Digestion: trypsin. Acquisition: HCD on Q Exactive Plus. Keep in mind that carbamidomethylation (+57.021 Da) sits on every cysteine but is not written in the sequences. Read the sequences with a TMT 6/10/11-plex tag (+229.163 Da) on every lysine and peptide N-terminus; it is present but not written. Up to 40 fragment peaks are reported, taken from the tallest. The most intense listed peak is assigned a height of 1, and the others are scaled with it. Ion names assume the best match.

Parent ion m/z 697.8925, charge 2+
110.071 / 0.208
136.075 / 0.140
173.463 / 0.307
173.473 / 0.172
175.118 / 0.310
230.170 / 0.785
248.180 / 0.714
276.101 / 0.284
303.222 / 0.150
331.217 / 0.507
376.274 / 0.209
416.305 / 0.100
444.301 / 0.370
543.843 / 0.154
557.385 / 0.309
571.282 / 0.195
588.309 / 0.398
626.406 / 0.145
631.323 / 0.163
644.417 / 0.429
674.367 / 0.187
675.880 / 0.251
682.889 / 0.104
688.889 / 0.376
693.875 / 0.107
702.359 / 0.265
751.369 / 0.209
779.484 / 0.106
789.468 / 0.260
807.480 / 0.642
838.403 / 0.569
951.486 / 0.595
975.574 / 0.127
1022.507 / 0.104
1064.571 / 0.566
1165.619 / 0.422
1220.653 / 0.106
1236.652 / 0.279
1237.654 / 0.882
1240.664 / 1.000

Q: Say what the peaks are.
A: {"175.118": "y1 +R", "588.309": "y6", "751.369": "y7 +Y", "838.403": "y8 +S", "951.486": "y9 +L", "1064.571": "y10 +I", "331.217": "b1 +T", "444.301": "b2 +I", "557.385": "b3 +L", "644.417": "b4 +S", "807.480": "b5 +Y", "975.574": "b7 +PA", "571.282": "y6-NH3", "626.406": "b4-H2O", "789.468": "b5-H2O", "303.222": "a1", "416.305": "a2", "779.484": "a5", "688.889": "prec-H2O++", "136.075": "immonium Y", "230.170": "cleaved tag"}

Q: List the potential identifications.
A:
1) TILSYPASTGR [high]

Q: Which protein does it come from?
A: Putative mitochondrial peroxiredoxin prx1 protein (CTHT_0047710, G0SAT5, Chaetomium thermophilum), residues 149 to 159.

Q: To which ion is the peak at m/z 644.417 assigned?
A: The ion b4 accounts for m/z 644.417: the first 4 residues (TILS), charge 1+.